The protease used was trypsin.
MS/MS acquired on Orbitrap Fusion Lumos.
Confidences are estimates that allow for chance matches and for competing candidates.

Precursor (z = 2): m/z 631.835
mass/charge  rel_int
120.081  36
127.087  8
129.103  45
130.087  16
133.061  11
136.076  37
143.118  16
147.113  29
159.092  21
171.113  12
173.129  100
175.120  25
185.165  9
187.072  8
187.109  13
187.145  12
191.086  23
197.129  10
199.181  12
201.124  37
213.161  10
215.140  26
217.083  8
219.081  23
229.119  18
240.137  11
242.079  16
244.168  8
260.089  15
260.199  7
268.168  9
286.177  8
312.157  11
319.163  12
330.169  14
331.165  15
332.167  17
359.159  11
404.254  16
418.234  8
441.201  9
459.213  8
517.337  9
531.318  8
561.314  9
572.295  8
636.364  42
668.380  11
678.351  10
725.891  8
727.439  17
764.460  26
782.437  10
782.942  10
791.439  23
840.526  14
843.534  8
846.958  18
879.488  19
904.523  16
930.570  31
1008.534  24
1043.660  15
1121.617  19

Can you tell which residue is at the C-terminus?
Lysine (K).

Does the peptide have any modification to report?
Modified: yes (oxidation on M7 and deamidation on N11).

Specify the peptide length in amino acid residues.
Length: 12 residues.

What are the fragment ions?
y1-H2O 129.10, y1-NH3 130.09, y1 147.11, b3-H2O 242.08, b3 260.09, y3 319.16, y6-NH3 2+ 331.17, b4 359.16, y4 418.23, y5 531.32, y6 678.35, y7-CH4SO 727.44, y7 791.44, y8-CH4SO 840.53, y8 904.52

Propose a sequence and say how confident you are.
* GSDVIIM[+15.9949]LVGN[+0.9840]K	almost certain, 98%